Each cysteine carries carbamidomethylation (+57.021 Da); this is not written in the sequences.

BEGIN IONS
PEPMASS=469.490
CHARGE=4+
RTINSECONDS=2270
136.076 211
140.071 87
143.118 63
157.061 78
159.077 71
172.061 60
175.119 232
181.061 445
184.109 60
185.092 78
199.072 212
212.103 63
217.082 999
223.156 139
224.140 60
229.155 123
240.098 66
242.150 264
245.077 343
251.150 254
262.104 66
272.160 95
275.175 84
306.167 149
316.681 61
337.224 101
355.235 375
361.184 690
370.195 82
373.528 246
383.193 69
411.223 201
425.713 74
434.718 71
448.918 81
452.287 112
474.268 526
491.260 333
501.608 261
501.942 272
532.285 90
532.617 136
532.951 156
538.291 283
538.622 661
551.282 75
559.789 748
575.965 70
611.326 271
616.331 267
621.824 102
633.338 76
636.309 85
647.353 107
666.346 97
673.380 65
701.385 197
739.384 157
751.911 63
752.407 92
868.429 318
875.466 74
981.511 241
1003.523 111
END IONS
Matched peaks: y1 at 175.119 | y3 at 361.184 | y4 at 474.268 | y5 at 611.326 | y5(2+) at 306.167 | y6 at 739.384 | y6(2+) at 370.195 | y7 at 868.429 | y7(2+) at 434.718 | y8 at 981.511 | y8(2+) at 491.260 | y9(2+) at 559.789 | y9(3+) at 373.528 | y10(2+) at 616.331 | y10(3+) at 411.223 | y11(3+) at 448.918 | y12(2+) at 701.385 | y13(2+) at 751.911 | y13(3+) at 501.608 | b2 at 245.077 | y7-H2O(2+) at 425.713 | a2 at 217.082 | TG internal at 159.077 | LH-CO internal at 223.156 | LH internal at 251.150 | TGL internal at 272.160 | y13(3+) isotope at 501.942 | y13(2+) isotope at 752.407
Call: DEQTGLLHLEQHLGER
Reliability: 99%
Mods: none; Calculated mass: 1873.9282 Da; Intensity explained: 60%; Bonds covered: 13 of 15; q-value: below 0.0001; Protein match: Type VI secretion system ATPase TssH (tssH, A0A6L9JWV4); Location: 569-584; Neutral mass: 1873.931 Da; Residues the ladder does not order: D1-E2, G14-E15

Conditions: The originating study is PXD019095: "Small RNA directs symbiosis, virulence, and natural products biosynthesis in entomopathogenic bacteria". The material is from Photorhabdus laumondii. Digestion enzyme: trypsin. The mass spectrometer was Q Exactive.